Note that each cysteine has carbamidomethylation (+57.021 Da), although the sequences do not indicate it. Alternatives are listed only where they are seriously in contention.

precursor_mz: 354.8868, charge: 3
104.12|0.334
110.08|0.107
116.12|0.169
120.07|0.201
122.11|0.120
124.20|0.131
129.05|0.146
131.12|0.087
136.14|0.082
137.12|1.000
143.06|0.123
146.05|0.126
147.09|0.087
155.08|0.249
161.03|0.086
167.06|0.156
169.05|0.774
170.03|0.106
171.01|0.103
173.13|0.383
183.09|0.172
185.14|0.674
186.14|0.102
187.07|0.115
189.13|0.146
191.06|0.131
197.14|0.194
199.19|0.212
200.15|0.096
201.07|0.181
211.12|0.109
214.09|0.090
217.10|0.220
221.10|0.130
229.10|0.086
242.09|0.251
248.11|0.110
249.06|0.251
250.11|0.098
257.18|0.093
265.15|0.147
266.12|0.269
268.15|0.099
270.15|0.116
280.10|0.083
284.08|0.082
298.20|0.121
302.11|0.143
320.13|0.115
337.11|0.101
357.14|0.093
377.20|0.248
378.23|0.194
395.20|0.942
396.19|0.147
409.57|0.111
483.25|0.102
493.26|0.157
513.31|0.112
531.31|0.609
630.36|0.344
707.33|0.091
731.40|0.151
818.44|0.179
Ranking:
* LMSTVK[Label:13C(6)15N(2)]PLR[Label:13C(6)15N(4)], probability 99%
Mods: a heavy SILAC label on K6 and a heavy SILAC label on R9; Elemental formula: C34[13C]12H85N7[15N]6O12S; Theoretical neutral mass: 1061.6386 Da; Mass error: -0.0 ppm; Backbone bonds with an ion: 7 of 8; Source protein: Zinc finger CCCH domain-containing protein 14 (ZC3H14, Q6PJT7); Position in protein: 155-163; Neutral mass: 1061.639 Da; Order not fixed by the main ion series: L1-M2
Assignments:
185.14 → y1+
298.20 → y2+
395.20 → y3+
531.31 → y4+
266.12 → y4++
630.36 → y5+
731.40 → y6+
818.44 → y7+
167.06 → y1-H2O+
280.10 → y2-H2O+
377.20 → y3-H2O+
217.10 → a2+ or b4++
104.12 → imm. M
396.19 → y3+ iso1

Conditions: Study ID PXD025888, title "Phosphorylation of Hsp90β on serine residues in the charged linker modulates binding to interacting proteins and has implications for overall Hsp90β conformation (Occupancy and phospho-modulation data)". The sample is from Homo sapiens. The mass spectrometer was Orbitrap Fusion. Fragment masses are of low resolution, good to about 0.5 m/z.